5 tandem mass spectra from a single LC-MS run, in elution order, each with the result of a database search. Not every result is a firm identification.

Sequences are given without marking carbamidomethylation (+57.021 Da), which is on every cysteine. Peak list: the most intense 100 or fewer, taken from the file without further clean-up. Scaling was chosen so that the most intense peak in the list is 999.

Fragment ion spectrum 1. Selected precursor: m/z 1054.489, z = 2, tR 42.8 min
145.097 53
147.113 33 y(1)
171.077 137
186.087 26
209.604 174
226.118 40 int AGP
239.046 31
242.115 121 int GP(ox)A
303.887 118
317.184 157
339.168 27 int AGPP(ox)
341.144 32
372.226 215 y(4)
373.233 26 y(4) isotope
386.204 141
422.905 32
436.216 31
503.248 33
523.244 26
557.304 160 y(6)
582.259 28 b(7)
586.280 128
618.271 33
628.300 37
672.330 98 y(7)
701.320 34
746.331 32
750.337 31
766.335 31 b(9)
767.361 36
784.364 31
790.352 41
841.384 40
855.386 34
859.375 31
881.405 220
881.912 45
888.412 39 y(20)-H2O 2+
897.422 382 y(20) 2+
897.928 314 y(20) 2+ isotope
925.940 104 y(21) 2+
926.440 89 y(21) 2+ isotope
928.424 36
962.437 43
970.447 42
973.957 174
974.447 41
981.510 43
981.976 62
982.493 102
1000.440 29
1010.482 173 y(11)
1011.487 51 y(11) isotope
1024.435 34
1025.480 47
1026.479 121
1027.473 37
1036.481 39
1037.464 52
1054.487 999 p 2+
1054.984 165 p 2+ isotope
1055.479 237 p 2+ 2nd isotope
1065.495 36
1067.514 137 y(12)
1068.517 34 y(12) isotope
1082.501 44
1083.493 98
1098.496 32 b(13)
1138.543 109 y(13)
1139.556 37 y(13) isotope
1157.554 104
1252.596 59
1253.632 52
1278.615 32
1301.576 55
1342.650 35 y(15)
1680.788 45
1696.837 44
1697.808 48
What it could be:
  GEAGPP(ox)GP(ox)AGFAGPP(ox)GADGQPGAK, doubtful, 30%
  GEAGP(ox)P(ox)GPAGFAGPP(ox)GADGQPGAK, doubtful, 30%
  GEAGP(ox)PGP(ox)AGFAGPP(ox)GADGQPGAK, doubtful, 5%
  something unlisted, doubtful, 35%
The doubt is over which residue is modified.
Neutral mass: 2106.963 Da

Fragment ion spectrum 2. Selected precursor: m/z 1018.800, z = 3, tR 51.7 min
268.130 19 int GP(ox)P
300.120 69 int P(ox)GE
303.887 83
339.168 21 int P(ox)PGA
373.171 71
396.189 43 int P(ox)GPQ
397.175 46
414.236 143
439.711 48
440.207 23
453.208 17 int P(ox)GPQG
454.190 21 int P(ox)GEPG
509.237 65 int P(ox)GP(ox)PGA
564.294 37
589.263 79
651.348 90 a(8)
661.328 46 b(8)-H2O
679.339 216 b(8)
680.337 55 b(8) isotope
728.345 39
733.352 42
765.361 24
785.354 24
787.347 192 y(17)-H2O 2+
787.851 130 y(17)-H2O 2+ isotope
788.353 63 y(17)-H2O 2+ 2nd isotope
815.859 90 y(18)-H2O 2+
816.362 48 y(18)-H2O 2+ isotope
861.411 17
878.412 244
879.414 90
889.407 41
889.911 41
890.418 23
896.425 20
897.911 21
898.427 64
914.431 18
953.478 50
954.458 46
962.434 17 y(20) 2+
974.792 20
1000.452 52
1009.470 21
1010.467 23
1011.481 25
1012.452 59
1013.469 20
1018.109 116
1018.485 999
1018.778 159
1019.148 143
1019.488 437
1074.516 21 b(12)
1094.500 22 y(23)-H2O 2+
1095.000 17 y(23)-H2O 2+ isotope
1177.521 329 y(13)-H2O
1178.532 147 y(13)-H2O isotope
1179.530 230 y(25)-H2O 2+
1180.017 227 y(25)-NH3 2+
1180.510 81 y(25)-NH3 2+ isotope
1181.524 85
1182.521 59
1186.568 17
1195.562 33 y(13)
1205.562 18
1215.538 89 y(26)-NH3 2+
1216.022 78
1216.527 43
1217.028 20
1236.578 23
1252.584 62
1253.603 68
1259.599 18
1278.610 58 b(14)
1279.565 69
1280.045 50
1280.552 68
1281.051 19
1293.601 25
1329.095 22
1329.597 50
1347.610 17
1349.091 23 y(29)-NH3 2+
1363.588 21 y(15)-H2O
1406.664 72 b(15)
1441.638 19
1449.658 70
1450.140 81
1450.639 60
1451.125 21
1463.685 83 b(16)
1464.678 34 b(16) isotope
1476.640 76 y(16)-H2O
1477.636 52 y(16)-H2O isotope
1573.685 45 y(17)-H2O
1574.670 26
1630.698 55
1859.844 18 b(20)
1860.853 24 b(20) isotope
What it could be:
  GLP(ox)GP(ox)PGAP(ox)GPQGFQGPP(ox)GEPGEPGGSGPMGPR, doubtful, 20%
  GLP(ox)GPP(ox)GAP(ox)GPQGFQGP(ox)PGEPGEPGGSGPMGPR, doubtful, 15%
  something unlisted, leaning, 65%
The doubt is over which residue is modified.
Neutral mass: 3053.378 Da

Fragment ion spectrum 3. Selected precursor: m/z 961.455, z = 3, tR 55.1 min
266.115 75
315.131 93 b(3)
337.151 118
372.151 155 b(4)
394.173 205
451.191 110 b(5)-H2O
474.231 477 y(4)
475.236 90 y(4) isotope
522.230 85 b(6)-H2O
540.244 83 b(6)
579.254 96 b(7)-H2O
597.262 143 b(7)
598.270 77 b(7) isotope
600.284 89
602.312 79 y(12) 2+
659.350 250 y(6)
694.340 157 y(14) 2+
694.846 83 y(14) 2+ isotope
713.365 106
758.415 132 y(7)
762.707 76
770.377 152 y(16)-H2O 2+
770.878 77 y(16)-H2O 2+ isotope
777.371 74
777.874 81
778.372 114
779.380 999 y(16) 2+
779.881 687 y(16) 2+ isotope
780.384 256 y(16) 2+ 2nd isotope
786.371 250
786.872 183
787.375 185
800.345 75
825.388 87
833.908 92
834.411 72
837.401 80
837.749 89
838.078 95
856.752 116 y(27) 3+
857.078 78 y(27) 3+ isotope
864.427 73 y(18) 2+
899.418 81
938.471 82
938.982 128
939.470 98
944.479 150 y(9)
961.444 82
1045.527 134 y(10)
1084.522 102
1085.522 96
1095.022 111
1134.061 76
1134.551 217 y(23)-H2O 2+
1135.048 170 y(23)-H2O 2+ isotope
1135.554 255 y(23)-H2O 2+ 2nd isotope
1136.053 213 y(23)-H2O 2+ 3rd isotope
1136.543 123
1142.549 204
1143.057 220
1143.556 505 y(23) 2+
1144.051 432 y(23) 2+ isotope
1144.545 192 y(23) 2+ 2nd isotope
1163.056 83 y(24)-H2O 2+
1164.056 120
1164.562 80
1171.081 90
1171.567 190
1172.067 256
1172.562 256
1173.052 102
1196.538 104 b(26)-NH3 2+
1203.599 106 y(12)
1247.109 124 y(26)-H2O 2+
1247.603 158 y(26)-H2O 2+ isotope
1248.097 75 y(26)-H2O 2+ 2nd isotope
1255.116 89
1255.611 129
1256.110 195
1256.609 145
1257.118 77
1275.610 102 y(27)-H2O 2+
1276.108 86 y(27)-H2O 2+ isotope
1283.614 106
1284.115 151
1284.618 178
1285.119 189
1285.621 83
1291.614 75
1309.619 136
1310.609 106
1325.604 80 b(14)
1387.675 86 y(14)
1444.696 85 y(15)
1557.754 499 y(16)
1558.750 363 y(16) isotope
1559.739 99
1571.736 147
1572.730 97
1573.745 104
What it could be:
  GEQGPAGP(ox)P(ox)GFQGLP(ox)GPSGTTGEVGKP(ox)GER, tentative, 55%
  something unlisted, tentative, 45%
Neutral mass: 2881.343 Da

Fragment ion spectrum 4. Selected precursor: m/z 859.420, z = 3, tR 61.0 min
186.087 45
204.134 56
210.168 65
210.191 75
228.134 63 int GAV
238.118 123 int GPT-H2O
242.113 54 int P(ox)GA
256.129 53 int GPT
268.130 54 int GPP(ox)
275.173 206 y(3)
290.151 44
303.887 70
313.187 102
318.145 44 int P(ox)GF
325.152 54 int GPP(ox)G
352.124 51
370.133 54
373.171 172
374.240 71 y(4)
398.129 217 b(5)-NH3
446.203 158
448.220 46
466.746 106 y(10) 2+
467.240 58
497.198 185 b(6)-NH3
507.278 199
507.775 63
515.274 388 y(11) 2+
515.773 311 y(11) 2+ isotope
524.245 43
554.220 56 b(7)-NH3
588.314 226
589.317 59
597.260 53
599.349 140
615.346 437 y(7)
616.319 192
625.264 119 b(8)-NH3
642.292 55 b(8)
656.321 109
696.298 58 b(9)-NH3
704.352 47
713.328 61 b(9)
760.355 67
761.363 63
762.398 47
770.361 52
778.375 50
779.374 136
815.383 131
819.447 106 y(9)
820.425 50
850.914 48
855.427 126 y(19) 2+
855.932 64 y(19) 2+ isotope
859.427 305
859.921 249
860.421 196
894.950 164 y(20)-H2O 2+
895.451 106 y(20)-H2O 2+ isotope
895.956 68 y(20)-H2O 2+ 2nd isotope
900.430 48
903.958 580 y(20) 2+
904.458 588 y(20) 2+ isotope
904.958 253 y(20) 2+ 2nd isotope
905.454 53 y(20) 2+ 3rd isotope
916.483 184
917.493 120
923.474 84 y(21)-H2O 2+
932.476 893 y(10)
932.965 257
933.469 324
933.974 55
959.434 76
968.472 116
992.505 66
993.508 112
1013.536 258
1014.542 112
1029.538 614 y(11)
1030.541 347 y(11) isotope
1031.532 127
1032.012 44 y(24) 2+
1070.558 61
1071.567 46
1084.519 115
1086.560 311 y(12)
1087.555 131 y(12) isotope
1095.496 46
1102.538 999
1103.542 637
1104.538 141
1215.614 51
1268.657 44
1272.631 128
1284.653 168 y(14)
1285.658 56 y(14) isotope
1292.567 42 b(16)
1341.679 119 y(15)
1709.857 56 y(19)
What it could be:
  GNDGAVGAAGPP(ox)GPTGPTGPP(ox)GFP(ox)GAVGAK, doubtful, 35%
  something unlisted, leaning, 65%
Neutral mass: 2575.238 Da

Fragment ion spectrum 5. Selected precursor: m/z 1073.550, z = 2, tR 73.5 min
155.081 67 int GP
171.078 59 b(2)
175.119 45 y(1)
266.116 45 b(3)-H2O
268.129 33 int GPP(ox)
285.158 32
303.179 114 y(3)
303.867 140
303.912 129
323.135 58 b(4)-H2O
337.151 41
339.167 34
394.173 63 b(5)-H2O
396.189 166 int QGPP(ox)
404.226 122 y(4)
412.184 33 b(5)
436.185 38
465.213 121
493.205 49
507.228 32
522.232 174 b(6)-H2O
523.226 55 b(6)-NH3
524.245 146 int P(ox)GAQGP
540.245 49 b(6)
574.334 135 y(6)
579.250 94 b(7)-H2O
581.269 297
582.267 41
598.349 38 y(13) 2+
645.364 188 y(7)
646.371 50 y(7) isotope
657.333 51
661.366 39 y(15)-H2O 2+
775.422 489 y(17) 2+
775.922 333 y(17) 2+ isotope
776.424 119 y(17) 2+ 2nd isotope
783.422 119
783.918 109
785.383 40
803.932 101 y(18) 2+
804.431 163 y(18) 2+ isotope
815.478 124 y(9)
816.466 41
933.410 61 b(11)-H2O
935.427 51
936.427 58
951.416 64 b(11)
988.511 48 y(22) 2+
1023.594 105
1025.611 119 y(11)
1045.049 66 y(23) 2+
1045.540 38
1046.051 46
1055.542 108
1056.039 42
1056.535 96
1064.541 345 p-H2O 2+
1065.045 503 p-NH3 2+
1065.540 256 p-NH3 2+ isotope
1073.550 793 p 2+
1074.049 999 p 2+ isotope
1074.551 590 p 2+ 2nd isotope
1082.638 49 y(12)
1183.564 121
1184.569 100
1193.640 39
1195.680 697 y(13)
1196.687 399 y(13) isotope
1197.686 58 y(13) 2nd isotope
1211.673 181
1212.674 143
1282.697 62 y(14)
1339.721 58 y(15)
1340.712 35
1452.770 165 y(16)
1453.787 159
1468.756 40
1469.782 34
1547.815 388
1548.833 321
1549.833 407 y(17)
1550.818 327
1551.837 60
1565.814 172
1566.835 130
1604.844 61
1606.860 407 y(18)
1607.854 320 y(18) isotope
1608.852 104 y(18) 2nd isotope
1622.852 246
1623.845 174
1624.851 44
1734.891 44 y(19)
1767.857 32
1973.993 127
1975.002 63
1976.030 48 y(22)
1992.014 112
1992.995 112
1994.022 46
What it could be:
  GP(ox)P(ox)GAQGPP(ox)GSP(ox)GPLGIAGLTGAR, leaning, 75%
  something unlisted, doubtful, 25%
Neutral mass: 2145.085 Da

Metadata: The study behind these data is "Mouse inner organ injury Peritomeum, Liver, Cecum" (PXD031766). organism=Mus musculus. The study asks how internal organs heal injuries, tracing preexisting extracellular matrix labeled with NHS-biotin (EZ-LINK) on the mesothelial surface of peritoneum, liver and cecum. Twenty-four hours after injury at a site distant from the label, labeled matrix from the original patch and from the wound was pulled down and analysed by proteomics to compare organ-specific matrix composition. Experimental condition: strain: C57BL/6J; genotype: wild type; material: peritoneum; site: distant wound; treatment: surface matrix labeling with NHS-biotin and distant injury; time: 24 hours post injury; extract: streptavidin pulldown of biotin-labeled matrix. The protein sample was treated with trypsin for digestion. Instrument used: Q Exactive HF. Fragmentation used: HCD.